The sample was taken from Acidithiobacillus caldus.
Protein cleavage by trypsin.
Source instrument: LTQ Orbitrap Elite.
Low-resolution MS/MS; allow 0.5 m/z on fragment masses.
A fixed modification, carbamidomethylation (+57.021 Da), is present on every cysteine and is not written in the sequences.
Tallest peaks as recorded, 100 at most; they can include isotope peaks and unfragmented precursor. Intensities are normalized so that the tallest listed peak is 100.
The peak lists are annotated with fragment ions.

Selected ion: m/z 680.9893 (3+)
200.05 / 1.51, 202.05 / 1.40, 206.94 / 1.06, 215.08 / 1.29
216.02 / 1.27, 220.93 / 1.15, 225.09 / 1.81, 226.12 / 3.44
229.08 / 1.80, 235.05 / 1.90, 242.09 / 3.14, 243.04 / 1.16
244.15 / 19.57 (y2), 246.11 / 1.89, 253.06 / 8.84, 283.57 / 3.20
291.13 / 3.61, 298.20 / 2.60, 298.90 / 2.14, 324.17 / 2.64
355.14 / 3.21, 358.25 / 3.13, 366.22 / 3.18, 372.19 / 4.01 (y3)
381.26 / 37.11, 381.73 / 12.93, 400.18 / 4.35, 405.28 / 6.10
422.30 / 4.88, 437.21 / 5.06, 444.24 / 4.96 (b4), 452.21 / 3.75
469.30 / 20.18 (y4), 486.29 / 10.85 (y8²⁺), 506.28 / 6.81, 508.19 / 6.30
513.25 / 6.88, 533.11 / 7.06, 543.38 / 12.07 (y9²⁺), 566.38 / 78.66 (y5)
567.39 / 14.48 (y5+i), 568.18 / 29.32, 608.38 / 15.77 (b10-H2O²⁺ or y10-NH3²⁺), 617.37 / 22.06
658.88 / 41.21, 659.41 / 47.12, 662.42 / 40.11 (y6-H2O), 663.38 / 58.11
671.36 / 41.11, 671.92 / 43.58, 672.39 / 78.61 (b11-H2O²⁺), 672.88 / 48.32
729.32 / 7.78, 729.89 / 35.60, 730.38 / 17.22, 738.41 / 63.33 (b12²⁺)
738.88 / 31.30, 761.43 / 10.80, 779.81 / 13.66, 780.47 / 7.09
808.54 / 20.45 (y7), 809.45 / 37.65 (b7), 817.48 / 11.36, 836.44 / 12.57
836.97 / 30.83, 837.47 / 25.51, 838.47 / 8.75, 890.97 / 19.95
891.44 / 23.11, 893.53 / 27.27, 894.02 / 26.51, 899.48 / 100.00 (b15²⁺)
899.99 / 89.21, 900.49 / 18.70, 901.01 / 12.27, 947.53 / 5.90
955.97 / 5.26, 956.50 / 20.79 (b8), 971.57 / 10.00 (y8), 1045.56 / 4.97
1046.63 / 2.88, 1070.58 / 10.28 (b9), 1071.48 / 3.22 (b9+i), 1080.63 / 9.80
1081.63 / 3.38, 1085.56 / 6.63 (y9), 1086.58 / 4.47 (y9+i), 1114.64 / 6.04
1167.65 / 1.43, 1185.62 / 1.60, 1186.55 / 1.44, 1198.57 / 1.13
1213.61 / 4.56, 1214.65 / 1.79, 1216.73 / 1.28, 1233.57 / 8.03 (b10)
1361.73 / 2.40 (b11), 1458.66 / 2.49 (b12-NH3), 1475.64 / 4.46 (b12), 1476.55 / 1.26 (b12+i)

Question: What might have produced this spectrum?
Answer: DRATYAMFNYQNPPQPK 99%

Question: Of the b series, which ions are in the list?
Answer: b4, b7, b8, b9, b10, b11, b12 and b15.

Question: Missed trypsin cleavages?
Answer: 1 missed, following R2.

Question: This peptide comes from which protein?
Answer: Pyridine nucleotide-disulfide oxidoreductase (BAE27_14020, A0A1E7YZ70), residues 338 to 354.

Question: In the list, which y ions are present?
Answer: y2, y3, y4, y5, y7, y8 and y9.